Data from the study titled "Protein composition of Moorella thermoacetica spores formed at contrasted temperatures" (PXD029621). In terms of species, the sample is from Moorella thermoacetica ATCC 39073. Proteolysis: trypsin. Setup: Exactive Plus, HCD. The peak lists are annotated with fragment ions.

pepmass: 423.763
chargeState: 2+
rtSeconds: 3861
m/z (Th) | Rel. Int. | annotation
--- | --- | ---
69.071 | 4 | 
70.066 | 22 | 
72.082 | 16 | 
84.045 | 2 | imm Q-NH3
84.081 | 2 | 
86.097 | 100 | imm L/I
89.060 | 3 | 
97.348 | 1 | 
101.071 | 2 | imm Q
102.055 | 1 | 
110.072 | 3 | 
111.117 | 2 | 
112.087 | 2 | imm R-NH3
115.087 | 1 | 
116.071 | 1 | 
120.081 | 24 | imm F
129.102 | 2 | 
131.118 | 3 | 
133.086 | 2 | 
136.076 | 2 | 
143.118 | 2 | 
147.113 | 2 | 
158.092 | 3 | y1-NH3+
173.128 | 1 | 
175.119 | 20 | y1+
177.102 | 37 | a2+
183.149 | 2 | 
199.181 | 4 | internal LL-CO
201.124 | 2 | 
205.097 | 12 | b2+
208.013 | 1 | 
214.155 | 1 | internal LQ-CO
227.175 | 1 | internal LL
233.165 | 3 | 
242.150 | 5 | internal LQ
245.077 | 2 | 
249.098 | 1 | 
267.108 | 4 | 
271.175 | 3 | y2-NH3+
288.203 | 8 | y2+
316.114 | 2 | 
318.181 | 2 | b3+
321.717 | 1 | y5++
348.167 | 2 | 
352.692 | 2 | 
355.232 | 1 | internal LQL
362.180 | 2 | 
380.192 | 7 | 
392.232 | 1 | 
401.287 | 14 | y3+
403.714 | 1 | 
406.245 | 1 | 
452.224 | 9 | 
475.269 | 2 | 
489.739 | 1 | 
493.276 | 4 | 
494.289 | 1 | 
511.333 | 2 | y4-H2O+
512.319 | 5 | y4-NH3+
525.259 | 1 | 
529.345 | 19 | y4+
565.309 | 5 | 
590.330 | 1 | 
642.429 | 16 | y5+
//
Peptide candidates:
1. GFLQLLR: 0.99
Molecular formula: C40H67N11O9; Theoretical neutral mass: 845.5123 Da; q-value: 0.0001; Neutral mass: 845.511 Da; Stretches of unproven order: G1-F2